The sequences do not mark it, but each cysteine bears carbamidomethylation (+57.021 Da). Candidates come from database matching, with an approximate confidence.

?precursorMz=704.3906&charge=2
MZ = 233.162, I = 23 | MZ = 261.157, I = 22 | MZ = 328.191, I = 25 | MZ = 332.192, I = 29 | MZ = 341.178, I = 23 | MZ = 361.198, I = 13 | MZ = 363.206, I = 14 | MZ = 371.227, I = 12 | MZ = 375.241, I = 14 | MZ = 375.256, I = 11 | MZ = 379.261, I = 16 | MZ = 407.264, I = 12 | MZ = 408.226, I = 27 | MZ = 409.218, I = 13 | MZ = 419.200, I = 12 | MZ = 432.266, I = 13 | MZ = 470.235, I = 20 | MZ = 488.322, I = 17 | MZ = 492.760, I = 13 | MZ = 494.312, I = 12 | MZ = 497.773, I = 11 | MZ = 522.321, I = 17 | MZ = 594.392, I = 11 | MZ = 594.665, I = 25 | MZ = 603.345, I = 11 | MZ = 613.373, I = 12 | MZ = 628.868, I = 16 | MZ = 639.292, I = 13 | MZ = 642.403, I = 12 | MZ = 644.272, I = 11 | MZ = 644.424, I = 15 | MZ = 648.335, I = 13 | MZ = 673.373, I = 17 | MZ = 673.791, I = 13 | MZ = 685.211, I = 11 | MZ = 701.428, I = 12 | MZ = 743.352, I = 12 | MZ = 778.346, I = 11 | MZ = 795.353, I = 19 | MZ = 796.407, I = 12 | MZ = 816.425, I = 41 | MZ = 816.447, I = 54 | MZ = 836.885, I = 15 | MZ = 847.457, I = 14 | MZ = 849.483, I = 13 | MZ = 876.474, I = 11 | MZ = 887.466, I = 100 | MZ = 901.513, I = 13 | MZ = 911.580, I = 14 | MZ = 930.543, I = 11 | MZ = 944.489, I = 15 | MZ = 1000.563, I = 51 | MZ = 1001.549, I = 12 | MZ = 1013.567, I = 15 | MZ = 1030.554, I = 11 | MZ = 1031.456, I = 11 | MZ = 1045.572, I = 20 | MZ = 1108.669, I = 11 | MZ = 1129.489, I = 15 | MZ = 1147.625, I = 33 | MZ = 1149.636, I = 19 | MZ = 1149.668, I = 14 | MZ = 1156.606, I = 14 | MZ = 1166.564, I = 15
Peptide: FLFLADVLQWR
P(correct): 0.99
Elemental formula: C70H102N16O15; Explained intensity: 30%; Source protein: Disco-interacting protein 2 homolog A (DIP2A, Q14689); Protein's organism: Homo sapiens; Precursor neutral mass: 1406.767 Da
Peaks accounted for: 233.16 (a2) | 261.16 (b2) | 361.20 (y2) | 408.23 (b3) | 816.45 (y6) | 887.47 (y7) | 901.51 (b8-H2O) | 1000.56 (y8) | 1030.55 (b9-NH3) | 1147.63 (y9)

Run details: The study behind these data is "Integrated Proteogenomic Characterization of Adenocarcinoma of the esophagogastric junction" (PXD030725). Sampled organism(s): Homo sapiens. Sample details: material: esophagogastric junction tissue. Peptides were produced with trypsin as the protease. The mass spectrometer used for acquisition was autoflex.